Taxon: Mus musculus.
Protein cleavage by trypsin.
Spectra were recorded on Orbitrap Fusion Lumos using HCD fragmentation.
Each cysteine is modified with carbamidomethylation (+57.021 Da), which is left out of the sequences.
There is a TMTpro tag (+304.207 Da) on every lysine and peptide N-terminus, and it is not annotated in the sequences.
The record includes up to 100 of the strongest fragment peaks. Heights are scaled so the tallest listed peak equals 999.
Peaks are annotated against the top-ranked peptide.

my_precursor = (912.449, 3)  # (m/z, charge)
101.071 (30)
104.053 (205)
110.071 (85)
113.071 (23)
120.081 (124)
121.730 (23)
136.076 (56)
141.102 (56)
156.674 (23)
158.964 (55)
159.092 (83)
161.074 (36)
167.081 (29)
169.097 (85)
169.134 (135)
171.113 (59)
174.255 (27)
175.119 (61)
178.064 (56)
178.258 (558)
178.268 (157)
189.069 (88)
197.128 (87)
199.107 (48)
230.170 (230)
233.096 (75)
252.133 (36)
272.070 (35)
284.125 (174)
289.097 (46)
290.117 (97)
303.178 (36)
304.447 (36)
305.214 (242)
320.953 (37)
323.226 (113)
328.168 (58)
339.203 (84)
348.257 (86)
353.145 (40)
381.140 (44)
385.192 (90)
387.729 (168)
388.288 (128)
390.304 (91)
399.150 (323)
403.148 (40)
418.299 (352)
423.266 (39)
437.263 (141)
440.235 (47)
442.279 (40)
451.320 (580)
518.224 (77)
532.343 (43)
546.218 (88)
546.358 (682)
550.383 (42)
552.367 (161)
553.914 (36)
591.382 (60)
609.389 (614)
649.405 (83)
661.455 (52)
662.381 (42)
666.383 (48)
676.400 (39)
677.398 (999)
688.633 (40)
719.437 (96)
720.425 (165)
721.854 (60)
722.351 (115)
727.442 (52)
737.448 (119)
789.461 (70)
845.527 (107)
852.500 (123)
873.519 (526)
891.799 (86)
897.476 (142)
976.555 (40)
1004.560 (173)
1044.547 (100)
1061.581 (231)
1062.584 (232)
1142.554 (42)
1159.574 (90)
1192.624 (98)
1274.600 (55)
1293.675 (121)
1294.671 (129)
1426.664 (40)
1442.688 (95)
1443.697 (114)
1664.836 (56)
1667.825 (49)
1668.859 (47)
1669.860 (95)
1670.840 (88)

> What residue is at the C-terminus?
Lysine (K).

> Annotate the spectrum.
y1 (451.320) | y2 (552.367) | y3 (609.389) | y4 (737.448) | y5 (897.476) | y6 (1044.547) | y7 (1159.574) | y8 (1274.600) | y10 (1442.688) | y10(2+) (721.854) | b1 (418.299) | b2 (546.358) | b3 (677.398) | b5 (873.519) | b6 (1004.560) | b7 (1061.581) | b8 (1192.624) | b9 (1293.675) | y3-H2O (591.382) | y4-H2O (719.437) | y4-NH3 (720.425) | y5-H2O(2+) (440.235) | y7-NH3 (1142.554) | a1 (390.304) | a3 (649.405) | a5 (845.527) | PA-CO internal (141.102) | MG-CO internal (161.074) | PA internal (169.097) | PV-CO internal (169.134) | TP-CO internal (171.113) | MG internal (189.069) | PV internal (197.128) | TP internal (199.107) | MT internal (233.096) | PAD internal (284.125) | CQ internal (289.097) | GMT internal (290.117) | MPV internal (328.168) | PVMG internal (385.192) | PADD internal (399.150) | PADDF internal (546.218) | imm. Q (101.071) | imm. M (104.053) | imm. F (120.081) | whole tag (305.214) | b7 13C (1062.584) | b9 13C (1294.671) | y10 13C (1443.697)

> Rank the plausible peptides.
LQMPVMGMTPADDFCQGTK
How sure: highly likely, 90%
Lower-ranked matches: n/a

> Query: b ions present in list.
b1, b2, b3, b5, b6, b7, b8 and b9.

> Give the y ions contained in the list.
y1, y2, y3, y4, y5, y6, y7, y8 and y10.

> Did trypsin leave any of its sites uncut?
None present.